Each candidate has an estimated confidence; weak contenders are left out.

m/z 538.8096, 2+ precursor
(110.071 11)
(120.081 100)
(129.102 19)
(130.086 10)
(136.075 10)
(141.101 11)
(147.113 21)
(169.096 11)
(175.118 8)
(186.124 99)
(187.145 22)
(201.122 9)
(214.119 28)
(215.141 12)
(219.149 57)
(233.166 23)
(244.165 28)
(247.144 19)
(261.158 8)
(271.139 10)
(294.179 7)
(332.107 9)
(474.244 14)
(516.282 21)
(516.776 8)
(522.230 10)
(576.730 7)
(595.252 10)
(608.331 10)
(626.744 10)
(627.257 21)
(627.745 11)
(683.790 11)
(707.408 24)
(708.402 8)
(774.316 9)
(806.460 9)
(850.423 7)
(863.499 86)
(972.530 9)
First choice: NVGVVNSLFK
Conf.: 99%
Other candidates: nothing close
PTMs: none; Backbone bonds with an ion: 6 of 9; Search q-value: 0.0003; Protein match: Conserved oligomeric Golgi complex subunit 5 (Cog5, Q8C0L8); Protein positions: 546-555; Protein's organism: Mus musculus; Observed mass: 1075.605 Da; Order not fixed by the main ion series: N1-V2, N6-L8
Labelled peaks: 120.081 [imm F] | 129.102 [y1-H2O] | 130.086 [y1-NH3] | 147.113 [y1] | 186.124 [a2] | 201.122 [internal SL] | 214.119 [b2] | 233.166 [internal LF-CO] | 261.158 [internal LF] | 271.139 [b3] | 294.179 [y2] | 608.331 [y5] | 707.408 [y6] | 863.499 [y8]

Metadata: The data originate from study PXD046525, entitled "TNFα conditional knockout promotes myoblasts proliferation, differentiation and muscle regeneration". Species sampled: Mus musculus. Recorded for this sample: material: primary myoblasts; genotype: floxed control (Tnf flox); time: 2 days differentiation; extract: cytoplasmic protein fraction. The peptides come from proteins digested with trypsin. Run on Orbitrap Exploris 480, fragmented with HCD.